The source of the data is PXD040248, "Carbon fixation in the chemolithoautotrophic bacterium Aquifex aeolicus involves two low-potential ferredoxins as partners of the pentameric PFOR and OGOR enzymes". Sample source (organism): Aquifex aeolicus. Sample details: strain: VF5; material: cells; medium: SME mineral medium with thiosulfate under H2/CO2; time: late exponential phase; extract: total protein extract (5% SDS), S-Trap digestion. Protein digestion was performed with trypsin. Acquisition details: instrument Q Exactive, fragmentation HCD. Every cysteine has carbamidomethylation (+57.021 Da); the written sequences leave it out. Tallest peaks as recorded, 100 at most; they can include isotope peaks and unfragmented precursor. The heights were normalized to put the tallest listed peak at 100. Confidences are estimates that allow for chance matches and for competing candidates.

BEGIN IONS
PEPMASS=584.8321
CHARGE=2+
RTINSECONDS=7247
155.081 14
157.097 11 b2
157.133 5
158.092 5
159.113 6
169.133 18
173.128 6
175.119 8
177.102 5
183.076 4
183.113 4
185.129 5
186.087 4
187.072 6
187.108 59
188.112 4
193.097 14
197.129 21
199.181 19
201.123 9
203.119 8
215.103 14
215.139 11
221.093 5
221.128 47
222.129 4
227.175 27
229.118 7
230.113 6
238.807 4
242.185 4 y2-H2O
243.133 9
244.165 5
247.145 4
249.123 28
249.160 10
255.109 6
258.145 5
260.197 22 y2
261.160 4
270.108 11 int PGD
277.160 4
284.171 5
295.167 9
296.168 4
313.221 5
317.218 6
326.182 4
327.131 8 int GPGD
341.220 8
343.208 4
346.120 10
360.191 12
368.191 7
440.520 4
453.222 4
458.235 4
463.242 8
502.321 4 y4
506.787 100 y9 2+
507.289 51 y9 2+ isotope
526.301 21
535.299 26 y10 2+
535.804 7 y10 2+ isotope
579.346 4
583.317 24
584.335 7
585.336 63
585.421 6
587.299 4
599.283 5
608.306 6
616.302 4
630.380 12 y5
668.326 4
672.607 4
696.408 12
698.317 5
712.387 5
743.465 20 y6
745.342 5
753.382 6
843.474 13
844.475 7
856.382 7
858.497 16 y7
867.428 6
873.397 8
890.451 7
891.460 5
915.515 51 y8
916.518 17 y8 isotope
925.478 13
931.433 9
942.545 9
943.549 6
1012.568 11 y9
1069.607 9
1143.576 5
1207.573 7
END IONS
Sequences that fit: {"VGPGDLQEILK": "99%"}
Molecular formula: C52H89N13O17
Precursor mass error: -0.2 ppm
Bonds covered: 8 of 10
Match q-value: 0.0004
Protein: Selenide, water dikinase (selD, O67139)
Observed mass: 1167.650 Da